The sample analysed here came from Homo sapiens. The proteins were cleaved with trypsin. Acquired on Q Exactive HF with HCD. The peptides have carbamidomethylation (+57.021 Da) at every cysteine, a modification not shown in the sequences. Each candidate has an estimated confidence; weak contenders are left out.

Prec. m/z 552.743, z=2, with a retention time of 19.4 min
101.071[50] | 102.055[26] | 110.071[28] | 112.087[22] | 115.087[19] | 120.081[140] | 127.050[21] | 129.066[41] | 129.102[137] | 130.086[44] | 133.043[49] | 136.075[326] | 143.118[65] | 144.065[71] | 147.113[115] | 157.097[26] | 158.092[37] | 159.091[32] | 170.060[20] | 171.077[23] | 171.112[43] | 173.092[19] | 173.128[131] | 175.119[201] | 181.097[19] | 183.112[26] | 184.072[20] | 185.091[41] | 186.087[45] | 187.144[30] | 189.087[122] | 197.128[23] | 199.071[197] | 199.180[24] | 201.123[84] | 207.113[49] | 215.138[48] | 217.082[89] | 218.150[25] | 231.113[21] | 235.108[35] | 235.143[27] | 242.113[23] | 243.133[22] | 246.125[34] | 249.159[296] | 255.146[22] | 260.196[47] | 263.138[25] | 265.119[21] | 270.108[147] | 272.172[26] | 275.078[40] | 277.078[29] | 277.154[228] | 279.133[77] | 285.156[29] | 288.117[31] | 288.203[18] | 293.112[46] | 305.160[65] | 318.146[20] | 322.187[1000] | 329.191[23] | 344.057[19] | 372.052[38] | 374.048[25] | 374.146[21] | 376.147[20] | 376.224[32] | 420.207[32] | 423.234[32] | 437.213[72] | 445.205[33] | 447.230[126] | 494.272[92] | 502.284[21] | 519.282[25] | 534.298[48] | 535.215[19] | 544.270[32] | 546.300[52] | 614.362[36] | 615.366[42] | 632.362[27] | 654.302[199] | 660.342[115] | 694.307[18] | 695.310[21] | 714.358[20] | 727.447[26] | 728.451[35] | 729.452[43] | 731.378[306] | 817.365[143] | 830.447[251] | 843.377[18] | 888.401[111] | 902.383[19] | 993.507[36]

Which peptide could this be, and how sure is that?
- DTAYCATFR - 0.99

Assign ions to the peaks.
175.119: y1 +R, 322.187: y2 +F, 423.234: y3 +T, 494.272: y4 +A, 654.302: y5 +C, 817.365: y6 +Y, 888.401: y7 +A, 217.082: b2 +DT, 288.117: b3 +A, 158.092: y1-NH3, 305.160: y2-NH3, 199.071: b2-H2O, 270.108: b3-H2O, 189.087: a2, 173.092: internal-TA, 207.113: internal-AY-CO, 235.108: internal-AY, 112.087: imm(R-NH3), 120.081: imm(F), 133.043: imm(C(cam)), 136.075: imm(Y)